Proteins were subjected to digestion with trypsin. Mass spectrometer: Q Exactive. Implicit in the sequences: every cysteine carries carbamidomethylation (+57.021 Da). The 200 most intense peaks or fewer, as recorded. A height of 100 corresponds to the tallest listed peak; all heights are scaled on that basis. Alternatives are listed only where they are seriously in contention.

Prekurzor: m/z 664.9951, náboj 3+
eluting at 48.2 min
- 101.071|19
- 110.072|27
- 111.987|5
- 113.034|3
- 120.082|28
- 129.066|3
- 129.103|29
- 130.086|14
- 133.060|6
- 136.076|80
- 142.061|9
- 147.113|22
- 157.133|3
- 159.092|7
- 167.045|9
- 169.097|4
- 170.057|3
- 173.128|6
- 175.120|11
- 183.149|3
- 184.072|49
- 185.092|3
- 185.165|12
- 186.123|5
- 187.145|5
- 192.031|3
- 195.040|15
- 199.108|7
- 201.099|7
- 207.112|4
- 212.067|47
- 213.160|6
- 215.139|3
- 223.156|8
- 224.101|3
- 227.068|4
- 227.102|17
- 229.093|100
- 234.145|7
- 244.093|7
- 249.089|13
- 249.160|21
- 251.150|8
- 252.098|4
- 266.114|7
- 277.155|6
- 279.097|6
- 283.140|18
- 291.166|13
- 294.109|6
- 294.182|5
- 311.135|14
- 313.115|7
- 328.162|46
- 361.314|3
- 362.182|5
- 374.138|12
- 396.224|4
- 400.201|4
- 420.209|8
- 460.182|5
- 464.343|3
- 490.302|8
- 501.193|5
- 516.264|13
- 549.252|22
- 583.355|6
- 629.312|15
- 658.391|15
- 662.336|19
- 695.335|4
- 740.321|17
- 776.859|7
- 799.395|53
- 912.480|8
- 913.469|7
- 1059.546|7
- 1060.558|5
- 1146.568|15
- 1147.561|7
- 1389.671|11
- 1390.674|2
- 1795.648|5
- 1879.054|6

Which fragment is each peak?
147.11 [y1]; 234.15 [y2]; 291.17 [y3]; 420.21 [y4]; 549.25 [y5]; 662.34 [y6]; 799.40 [y7]; 400.20 [y7++]; 912.48 [y8]; 1059.55 [y9]; 1389.67 [y12]; 695.34 [y12++]; 229.09 [b2]; 328.16 [b3]; 129.10 [y1-H2O]; 130.09 [y1-NH3]; 629.31 [y11-NH3++]; 212.07 [b2-NH3]; 311.14 [b3-NH3]; 201.10 [a2]; 185.17 [internal-VL-CO]; 213.16 [internal-VL]; 223.16 [internal-IH-CO]; 244.09 [internal-DQ]; 249.16 [internal-LY-CO]; 251.15 [internal-IH]; 277.16 [internal-LY]; 279.10 [internal-YD]; 101.07 [imm. Q]; 110.07 [imm. H]; 120.08 [imm. F]; 136.08 [imm. Y]; 1060.56 [y9 isotope]; 1390.67 [y12 isotope]

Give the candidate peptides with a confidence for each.
NNVLYDQSFIHIEEGSK (confident)